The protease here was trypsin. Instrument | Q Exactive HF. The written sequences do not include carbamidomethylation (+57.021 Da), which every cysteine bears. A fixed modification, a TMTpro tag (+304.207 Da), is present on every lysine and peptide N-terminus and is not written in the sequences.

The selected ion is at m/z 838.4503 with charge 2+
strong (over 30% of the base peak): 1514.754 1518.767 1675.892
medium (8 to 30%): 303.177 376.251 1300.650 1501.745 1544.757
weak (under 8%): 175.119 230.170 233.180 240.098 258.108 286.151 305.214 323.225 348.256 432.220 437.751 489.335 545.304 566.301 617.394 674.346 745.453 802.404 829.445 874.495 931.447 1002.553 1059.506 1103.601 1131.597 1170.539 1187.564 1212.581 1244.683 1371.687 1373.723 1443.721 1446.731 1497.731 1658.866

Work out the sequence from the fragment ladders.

The uncharged mass of the precursor at m/z 838.4503 (2+) is 1674.886 Da.

y series (read from the C-terminus; start 19.018, water plus a proton):
y1 175.119: +156.101 = R
y2 303.177: +128.058 = Q
y3 432.220: +129.043 = E
y4 545.304: +113.084 = L/I
y5 674.346: +129.042 = E
y6 802.404: +128.058 = Q
y7 931.447: +129.043 = E
y8 1059.506: +128.059 = Q
y9 1187.564: +128.058 = Q
y10 1300.650: +113.086 = L/I
Going from the last y ion to the whole peptide (MH+): 375.24 = A with the terminal +304.21

b series, N-terminal residue first, counted from a proton (1.007):
b1 376.251: +375.244 = A with the terminal +304.21
b2 489.335: +113.084 = L/I
b3 617.394: +128.059 = Q
b4 745.453: +128.059 = Q
b5 874.495: +129.042 = E
b6 1002.553: +128.058 = Q
b7 1131.597: +129.044 = E
b8 1244.683: +113.086 = L/I
b9 1373.723: +129.040 = E
Delta mass, final b ion to full peptide (MH+ minus water): 284.16 = a gap that could be Q + R

Answer: the peptide is ALQQEQEIEQR, with calculated mass 1674.886 Da. The mass differences alone cannot distinguish L from I.

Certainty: almost certain
Fragment ions:
- y1, 175.119
- y2-NH3, 286.151
- y2, 303.177
- whole tag, 305.214
- a1, 348.256
- b1, 376.251
- y3, 432.220
- b2, 489.335
- y4, 545.304
- b3, 617.394
- y5, 674.346
- b4, 745.453
- y6, 802.404
- precursor-H2O(2+), 829.445
- b5, 874.495
- y7, 931.447
- b6, 1002.553
- y8, 1059.506
- a7, 1103.601
- b7, 1131.597
- y9-NH3, 1170.539
- y9, 1187.564
- b8, 1244.683
- y10, 1300.650
- b9, 1373.723
- precursor, 1675.892